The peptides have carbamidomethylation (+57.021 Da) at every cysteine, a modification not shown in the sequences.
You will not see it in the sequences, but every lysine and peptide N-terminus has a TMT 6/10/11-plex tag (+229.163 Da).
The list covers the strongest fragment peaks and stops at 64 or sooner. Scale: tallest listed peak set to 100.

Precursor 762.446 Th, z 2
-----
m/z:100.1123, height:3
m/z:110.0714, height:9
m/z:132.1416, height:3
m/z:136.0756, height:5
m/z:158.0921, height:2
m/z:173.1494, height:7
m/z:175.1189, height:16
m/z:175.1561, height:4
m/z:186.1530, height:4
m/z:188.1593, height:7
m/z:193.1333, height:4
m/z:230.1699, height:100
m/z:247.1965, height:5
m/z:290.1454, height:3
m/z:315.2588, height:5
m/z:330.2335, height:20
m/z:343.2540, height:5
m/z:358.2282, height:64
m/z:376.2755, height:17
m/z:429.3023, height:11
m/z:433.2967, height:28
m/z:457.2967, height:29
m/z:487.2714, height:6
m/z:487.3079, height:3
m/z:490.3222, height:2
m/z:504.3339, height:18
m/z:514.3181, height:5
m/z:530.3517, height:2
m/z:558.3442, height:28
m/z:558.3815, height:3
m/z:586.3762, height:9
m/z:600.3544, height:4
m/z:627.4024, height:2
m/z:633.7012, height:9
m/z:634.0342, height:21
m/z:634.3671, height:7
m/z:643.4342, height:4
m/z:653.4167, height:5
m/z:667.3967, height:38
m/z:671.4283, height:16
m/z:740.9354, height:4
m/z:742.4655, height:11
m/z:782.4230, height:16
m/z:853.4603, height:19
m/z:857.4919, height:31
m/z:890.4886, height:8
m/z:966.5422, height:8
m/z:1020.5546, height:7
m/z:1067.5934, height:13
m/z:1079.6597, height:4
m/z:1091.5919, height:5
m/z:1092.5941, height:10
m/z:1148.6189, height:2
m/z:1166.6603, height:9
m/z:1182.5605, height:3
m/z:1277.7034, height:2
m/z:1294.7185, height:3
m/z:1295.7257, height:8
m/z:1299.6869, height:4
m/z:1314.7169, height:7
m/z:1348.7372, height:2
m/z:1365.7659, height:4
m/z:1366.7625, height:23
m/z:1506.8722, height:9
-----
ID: QVTLADYAGK
Confidence: 0.99
Modifications: only the fixed ones | Molecular formula: C63[13C]8H116N14[15N]2O20 | Theoretical neutral mass: 1522.8761 Da | Explained intensity: 68% | Cleavages seen: 9 of 9 | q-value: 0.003 | Protein match: Thiol peroxidase (tpx, P66954) | Measured neutral mass: 1522.877 Da
Peak assignments:
- 230.17: whole tag
- 358.23: b1
- 667.40: y4
- 857.49: b6
- 457.30: b2
- 433.30: y2
- 558.34: b3
- 330.23: a1
- 853.46: y6
- 504.33: y3
- 376.28: y1
- 782.42: y5
- 671.43: b4
- 1067.59: y8
- 429.30: a2
- 742.47: b5
- 1166.66: y9
- 966.54: y7
- 1020.55: b7
- 136.08: Y immonium
- 1091.59: b8
- 653.42: b4-H2O
- 643.43: a4
- 487.31: y3-NH3
- 530.35: a3
- 1148.62: b9

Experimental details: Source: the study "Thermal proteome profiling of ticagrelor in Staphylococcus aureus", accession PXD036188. Organism of origin: Staphylococcus aureus. Recorded for this sample: tmt mix: ticagrelor doses and temperatures (2D thermal proteome profiling). Protease: trypsin. Spectrometer: Q Exactive.